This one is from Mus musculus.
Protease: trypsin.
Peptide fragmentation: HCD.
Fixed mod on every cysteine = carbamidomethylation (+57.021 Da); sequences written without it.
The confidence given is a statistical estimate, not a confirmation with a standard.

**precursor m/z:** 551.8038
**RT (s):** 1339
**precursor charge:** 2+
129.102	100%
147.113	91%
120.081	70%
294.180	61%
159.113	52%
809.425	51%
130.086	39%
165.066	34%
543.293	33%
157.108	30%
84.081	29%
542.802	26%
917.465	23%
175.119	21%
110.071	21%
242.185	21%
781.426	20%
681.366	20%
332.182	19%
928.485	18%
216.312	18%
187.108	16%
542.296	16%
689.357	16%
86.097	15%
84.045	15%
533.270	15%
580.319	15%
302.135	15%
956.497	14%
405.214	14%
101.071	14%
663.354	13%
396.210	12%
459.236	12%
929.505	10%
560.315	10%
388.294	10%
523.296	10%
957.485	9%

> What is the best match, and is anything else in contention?
  RPPTAGTQFK - 99%

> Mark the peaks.
84.05 -> imm(Q-NH3); 84.08 -> imm(K-NH3); 101.07 -> imm(Q); 120.08 -> imm(F); 129.10 -> y1-H2O; 130.09 -> y1-NH3; 147.11 -> y1; 294.18 -> y2; 332.18 -> b7-H2O²⁺; 396.21 -> b8-H2O²⁺; 405.21 -> b8²⁺; 523.30 -> b5; 542.80 -> p-H2O²⁺; 543.29 -> p-NH3²⁺; 580.32 -> b6; 663.35 -> b7-H2O; 681.37 -> b7; 781.43 -> a8; 809.43 -> b8; 928.49 -> y9-H2O; 956.50 -> b9
Likely co-fragmented peptide: SVDLEEQKR/2 at m/z 552.29, with 175.12 -> y1; 187.11 -> b2; 302.14 -> b3; 560.32 -> y4; 689.36 -> y5; 917.47 -> y7